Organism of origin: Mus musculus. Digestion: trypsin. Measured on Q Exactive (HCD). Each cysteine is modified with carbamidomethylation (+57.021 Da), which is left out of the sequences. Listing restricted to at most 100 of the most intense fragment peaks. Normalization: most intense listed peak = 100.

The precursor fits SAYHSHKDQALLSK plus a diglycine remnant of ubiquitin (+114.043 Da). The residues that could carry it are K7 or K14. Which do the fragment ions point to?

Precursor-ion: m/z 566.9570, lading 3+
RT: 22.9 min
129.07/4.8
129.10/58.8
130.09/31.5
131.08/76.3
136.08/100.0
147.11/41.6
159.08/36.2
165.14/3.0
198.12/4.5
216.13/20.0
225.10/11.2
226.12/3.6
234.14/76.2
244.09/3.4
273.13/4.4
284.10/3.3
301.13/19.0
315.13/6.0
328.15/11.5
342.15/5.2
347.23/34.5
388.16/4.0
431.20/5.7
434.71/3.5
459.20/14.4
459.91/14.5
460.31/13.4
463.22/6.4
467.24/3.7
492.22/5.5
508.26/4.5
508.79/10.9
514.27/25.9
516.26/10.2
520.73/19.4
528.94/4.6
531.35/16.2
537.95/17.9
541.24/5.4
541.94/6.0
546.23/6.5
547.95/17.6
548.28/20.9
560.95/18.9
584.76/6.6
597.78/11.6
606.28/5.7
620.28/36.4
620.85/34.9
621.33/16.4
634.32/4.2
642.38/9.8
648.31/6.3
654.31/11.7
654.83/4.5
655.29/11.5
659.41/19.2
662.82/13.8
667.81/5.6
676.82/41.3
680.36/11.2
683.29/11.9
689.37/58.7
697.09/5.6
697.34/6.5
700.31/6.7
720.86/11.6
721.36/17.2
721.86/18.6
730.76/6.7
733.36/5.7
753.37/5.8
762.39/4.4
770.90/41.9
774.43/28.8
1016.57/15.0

K7, not K14, is consistent with y1 at 147.11, y2 at 234.14 and b11^2 at 676.82. The modification resides on K7; written in full, SAYHSHK(+114.04)DQALLSK.

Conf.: 99%
Peak annotations: y1 = 147.11, y2 = 234.14, y3 = 347.23, y4 = 460.31, y5 = 531.35, y6 = 659.41, y7 = 774.43, y8 = 1016.57, y8^2 = 508.79, y11^2 = 689.37, y11^3 = 459.91, y12^2 = 770.90, y12^3 = 514.27, y13^3 = 537.95, b2 = 159.08, b4 = 459.20, b5 = 546.23, b6 = 683.29, b6^2 = 342.15, b7^2 = 463.22, b8^2 = 520.73, b9^2 = 584.76, b10^2 = 620.28, b11^2 = 676.82, b12^2 = 733.36, y1-H2O = 129.10, y1-NH3 = 130.09, y2-H2O = 216.13, y6-NH3 = 642.38, y11-H2O^2 = 680.36, b11-H2O^2 = 667.81, a2 = 131.08, a4 = 431.20, a6 = 655.29, p-H2O^3 = 560.95, internal HS = 225.10, internal DQ = 244.09, internal YH-CO = 273.13, internal YH = 301.13, internal DQA = 315.13, internal YHS = 388.16, internal SHK(+114.04) = 467.24, imm. Y = 136.08